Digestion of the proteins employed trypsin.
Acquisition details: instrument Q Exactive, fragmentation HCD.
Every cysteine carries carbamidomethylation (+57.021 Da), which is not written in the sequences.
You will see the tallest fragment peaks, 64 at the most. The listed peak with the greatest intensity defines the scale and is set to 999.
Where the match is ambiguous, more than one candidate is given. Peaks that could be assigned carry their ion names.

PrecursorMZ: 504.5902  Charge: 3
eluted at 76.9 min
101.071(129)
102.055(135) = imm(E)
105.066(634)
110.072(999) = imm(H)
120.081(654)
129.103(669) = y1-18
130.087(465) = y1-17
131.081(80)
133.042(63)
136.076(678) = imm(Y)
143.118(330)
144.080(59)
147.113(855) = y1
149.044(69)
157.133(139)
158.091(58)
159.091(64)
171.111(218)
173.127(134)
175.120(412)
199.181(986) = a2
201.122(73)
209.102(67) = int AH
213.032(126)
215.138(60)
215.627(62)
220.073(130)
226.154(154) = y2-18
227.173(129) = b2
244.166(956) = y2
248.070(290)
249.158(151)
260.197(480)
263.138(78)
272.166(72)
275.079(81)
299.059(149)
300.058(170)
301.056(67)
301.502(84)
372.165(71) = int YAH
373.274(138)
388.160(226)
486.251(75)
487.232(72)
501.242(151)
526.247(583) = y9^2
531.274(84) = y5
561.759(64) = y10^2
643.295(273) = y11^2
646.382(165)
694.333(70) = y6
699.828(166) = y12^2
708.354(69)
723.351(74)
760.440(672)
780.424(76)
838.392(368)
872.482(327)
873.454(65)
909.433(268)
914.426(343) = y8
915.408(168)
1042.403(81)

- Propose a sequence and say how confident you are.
  1) LLYAHGYYTGEPK | confident, 99%